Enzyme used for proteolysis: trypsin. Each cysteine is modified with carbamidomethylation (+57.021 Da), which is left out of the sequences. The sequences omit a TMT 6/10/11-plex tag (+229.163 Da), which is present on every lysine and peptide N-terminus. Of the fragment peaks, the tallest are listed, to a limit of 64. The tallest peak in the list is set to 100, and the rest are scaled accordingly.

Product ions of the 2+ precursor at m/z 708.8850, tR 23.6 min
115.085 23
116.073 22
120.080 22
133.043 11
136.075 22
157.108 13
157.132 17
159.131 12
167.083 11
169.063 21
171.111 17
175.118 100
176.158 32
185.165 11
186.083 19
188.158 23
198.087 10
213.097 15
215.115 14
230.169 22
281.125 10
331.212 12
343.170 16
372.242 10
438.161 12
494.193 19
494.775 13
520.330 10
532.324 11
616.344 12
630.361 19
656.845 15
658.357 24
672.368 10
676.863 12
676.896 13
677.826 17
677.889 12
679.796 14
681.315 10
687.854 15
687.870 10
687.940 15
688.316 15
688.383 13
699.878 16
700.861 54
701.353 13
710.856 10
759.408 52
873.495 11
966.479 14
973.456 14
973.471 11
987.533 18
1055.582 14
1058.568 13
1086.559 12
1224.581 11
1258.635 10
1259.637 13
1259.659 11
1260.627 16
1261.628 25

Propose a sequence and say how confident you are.
TIGEELNAQGR
Match confidence: 98%

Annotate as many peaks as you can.
y1-H2O (157.108), y1 (175.118), y2-NH3 (215.115), cleaved tag (230.169), b1 (331.212), y3-NH3 (343.170), b4 (630.361), y6 (658.357), p-H2O 2+ (699.878), b5 (759.408), y9 (973.471), y10 (1086.559)

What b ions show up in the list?
b1, b4 and b5.